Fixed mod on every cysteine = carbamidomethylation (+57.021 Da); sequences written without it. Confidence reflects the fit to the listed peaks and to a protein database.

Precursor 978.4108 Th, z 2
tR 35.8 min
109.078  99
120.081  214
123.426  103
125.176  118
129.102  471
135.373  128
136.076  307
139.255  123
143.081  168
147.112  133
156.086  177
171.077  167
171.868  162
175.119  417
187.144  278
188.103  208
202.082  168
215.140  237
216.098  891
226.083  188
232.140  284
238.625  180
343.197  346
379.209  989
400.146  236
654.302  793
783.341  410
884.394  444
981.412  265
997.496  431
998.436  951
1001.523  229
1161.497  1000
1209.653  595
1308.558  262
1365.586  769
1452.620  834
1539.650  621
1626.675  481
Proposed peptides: {"NTNSSSGFYNTEGW[+31.9898]FGR": "90%"}
Mods: dioxidation on W14
Monoisotopic mass: 1954.8082 Da
Error: -0.6 ppm
Share of listed intensity explained: 71%
Bond coverage: 14 of 16
From protein: SusC/RagA family protein (CUB97_06180, A0A2M8M9J5)
Residues: 618-634
Precursor neutral mass: 1954.807 Da
Assigned peaks: immonium F 120.081 | immonium Y 136.076 | y1 175.119 | a2 188.103 | internal-NS 202.082 | b2 216.098 | y2 232.140 | y3 379.209 | b4-NH3 400.146 | y5 654.302 | y6 783.341 | y7 884.394 | y8-NH3 981.412 | y8 998.436 | y9 1161.497 | y10 1308.558 | y11 1365.586 | y12 1452.620 | y13 1539.650 | y14 1626.675

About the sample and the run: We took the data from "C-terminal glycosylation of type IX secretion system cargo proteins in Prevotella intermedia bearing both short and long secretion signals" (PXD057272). The sample is from Prevotella intermedia ATCC 25611 = DSM 20706. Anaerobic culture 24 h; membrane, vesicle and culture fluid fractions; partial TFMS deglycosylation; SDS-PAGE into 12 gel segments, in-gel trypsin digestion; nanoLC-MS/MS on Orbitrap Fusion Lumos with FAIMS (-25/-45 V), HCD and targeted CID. Sample conditions: strain: ATCC 25611; medium: brain-heart infusion and tryptic soy broth with hemin, vitamin K and cysteine; time: 24 h growth. Proteins were digested with trypsin. Acquisition instrument: Orbitrap Fusion Lumos.